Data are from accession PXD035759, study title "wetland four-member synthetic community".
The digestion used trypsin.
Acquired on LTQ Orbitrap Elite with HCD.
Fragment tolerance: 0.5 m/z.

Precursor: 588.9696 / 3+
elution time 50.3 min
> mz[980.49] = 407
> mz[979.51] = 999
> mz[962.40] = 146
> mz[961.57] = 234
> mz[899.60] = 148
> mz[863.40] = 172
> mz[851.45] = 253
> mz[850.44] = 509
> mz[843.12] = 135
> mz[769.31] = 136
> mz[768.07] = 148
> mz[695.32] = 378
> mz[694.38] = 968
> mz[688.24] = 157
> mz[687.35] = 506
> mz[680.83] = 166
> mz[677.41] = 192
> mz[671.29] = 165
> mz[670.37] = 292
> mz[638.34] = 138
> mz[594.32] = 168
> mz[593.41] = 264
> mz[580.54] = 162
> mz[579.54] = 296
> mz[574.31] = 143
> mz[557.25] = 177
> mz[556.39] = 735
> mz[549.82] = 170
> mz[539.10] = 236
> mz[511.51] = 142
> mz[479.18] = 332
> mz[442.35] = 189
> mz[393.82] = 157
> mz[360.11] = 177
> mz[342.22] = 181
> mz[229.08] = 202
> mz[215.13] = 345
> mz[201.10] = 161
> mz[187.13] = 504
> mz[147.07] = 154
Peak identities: 147.07: y1 +K; 479.18: y4 +GFQ; 593.41: y5 +N; 694.38: y6 +T; 850.44: y8 +GV; 979.51: y9 +E; 215.13: b2 +TL; 442.35: b4 +IN; 556.39: b5 +N; 687.35: b6 +M; 677.41: y6-NH3; 670.37: b6-NH3; 187.13: a2; 557.25: b5 13C; 671.29: b6-NH3 13C; 688.24: b6 13C; 695.32: y6 13C; 851.45: y8 13C; 980.49: y9 13C
Potential peptides:
#1 TLINNMVEGVTNGFQK, very high
Matched intensity: 68%
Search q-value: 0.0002
Source protein: Large ribosomal subunit protein uL6 (rplF, B8I7Z4)